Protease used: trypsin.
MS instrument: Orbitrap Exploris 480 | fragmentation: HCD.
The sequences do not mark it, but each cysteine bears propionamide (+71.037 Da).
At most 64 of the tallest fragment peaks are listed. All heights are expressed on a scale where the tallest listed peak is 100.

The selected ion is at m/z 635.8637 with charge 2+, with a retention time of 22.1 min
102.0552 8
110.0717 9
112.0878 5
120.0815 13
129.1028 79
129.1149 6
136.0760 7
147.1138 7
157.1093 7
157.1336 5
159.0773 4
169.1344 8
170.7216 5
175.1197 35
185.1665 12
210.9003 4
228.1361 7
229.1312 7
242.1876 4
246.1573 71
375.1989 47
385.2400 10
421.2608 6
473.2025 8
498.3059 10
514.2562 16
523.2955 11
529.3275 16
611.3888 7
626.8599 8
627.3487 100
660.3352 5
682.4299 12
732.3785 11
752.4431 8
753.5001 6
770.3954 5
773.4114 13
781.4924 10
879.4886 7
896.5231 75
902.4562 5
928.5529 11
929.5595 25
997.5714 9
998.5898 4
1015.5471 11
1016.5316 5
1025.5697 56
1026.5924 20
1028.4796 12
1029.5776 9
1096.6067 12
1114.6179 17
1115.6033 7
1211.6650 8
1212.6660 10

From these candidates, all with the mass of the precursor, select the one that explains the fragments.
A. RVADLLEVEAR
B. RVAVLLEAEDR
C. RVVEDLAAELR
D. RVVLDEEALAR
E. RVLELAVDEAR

Candidate E: RVLELAVDEAR.

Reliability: 99%
Peak assignments: Imm-E 102.06; Imm-R-NH3 112.09; a1 129.11; y1-H2O 157.11; y1 175.12; y2-NH3 229.13; y2 246.16; y3 375.20; y4-NH3 473.20; b4 498.31; b5 611.39; precursor-H2O++ 626.86; precursor-NH3++ 627.35; y6 660.34; b6 682.43; a7 753.50; y7 773.41; b7 781.49; b8-NH3 879.49; b8 896.52; y8 902.46; a9 997.57; y9 1015.55; b9 1025.57; b10 1096.61; y10 1114.62